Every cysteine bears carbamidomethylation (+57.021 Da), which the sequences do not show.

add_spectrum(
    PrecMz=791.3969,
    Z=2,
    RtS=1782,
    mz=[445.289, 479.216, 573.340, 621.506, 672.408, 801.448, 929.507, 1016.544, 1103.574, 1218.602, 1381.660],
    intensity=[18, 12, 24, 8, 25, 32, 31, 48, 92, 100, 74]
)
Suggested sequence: VTYDSSQEVQNAIK, probability 99%
Formula: C67H108N18O26 | Monoisotopic mass: 1580.7682 Da | Explained intensity: 94% | Cleavages seen: 8 of 13 | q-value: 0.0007 | Precursor neutral mass: 1580.779 Da | Stretches of unproven order: V1-T2, Q10-K14
Peaks accounted for: {"479.216": "b4", "573.340": "y5", "672.408": "y6", "801.448": "y7", "929.507": "y8", "1016.544": "y9", "1103.574": "y10", "1218.602": "y11", "1381.660": "y12"}

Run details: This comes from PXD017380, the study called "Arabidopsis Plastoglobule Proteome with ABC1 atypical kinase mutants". Material from Arabidopsis thaliana was analysed. Conditions of this sample: strain: Col-0; time: 2.5 weeks growth; medium: soil, 16 hour photoperiod. Cleaved with trypsin. Recorded on Q Exactive.